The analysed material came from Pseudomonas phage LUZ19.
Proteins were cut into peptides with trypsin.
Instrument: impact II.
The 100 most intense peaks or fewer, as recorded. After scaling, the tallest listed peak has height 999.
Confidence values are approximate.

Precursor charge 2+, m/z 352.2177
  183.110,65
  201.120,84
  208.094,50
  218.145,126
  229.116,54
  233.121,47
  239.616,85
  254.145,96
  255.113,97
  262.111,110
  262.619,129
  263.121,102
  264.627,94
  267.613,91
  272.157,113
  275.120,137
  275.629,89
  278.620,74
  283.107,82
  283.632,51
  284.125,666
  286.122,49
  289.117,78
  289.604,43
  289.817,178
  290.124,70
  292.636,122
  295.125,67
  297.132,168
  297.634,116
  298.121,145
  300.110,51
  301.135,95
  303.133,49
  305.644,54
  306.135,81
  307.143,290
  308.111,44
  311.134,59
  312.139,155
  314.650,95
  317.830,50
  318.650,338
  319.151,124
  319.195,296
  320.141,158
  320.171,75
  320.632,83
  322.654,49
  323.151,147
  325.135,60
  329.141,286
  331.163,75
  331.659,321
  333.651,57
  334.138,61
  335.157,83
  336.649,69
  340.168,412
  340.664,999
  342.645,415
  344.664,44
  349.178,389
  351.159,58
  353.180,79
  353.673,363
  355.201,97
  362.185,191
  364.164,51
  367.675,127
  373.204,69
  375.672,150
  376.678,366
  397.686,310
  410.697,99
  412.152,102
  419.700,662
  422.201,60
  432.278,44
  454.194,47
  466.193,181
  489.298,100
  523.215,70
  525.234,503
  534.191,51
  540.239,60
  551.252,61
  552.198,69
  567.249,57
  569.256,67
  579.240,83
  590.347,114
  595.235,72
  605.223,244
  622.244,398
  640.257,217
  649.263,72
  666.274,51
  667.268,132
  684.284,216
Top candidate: LTGLTAK
Confidence: 55%
Runners-up: none close
Neutral mass: 702.421 Da
Fragment ions: 319.195 y3, 218.145 y2, 590.347 y6, 272.157 b3, 489.298 y5, 254.145 b3-18, 201.120 y2-17, 432.278 y4